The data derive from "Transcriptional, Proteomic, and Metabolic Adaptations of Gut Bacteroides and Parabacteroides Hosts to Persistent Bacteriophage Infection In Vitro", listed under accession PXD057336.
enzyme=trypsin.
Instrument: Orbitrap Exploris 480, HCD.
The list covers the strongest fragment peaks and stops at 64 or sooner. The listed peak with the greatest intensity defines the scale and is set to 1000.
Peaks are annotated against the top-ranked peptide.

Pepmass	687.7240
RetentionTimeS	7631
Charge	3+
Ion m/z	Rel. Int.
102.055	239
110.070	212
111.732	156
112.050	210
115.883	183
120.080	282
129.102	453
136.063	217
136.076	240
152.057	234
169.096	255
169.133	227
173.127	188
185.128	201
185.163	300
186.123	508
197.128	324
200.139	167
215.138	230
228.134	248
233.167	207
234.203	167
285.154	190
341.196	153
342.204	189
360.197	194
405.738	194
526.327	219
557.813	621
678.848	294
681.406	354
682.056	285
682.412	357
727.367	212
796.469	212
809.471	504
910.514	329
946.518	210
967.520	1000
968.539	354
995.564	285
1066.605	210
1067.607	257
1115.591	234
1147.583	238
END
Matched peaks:
y3+ +GHK: 341.196
y7+: 681.406
y9+ +GA: 809.471
y10+ +T: 910.514
y11+ +G: 967.520
y12+ +V: 1066.605
b2+ +GK: 186.123
b10+: 796.469
b13+ +GAA: 995.564
y1-H2O+: 129.102
b2-NH3+: 169.096
p-NH3+++: 682.056
int(AVG): 228.134
immonium H: 110.070
y12+ iso1: 1067.607
Peptide call: GKGAAIGAAVGAAVGTGAGVAIGHK, highly likely
Modifications: none | Precursor error: +0.5 ppm | Matched intensity: 42% | Cleavages seen: 8 of 24 | Precursor neutral mass: 2060.150 Da